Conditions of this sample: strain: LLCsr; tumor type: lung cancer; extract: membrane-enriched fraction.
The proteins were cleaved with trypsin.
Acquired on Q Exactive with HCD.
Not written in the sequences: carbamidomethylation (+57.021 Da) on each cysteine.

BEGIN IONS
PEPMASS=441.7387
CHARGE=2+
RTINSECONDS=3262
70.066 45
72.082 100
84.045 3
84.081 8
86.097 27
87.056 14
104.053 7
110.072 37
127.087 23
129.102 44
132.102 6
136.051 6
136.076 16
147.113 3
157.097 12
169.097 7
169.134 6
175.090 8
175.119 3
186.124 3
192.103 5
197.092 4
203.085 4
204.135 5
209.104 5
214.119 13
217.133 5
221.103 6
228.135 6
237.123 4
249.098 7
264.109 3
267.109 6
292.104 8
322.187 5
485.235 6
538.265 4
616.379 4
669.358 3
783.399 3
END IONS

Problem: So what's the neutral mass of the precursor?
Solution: The expression (m/z − 1.00728) × 2 evaluates to 881.463 Da.

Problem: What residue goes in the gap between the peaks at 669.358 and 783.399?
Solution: Between the peaks lies a gap of 114.041, matching asparagine (N), for which the residue mass is 114.043.

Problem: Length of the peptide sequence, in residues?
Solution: 8 residues.

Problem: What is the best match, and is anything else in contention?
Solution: VNLAHSEI, 0.98

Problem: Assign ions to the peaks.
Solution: 72.08: imm. V | 110.07: imm. H | 86.10: imm. L/I | 87.06: imm. N | 214.12: b2 | 228.14: int(NL) | 485.24: y4 | 132.10: y1 | 209.10: int(AH) | 322.19: int(LAH) | 197.09: b2-NH3 | 538.27: y5-H2O | 669.36: y6 | 783.40: y7 | 186.12: a2 | 84.05: imm. E-H2O

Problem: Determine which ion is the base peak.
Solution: mz=72.082; ion=imm. V; description=the immonium ion of valine

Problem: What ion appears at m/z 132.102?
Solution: The identity of the m/z 132.102 peak is y1: the last residue (I), charge 1+.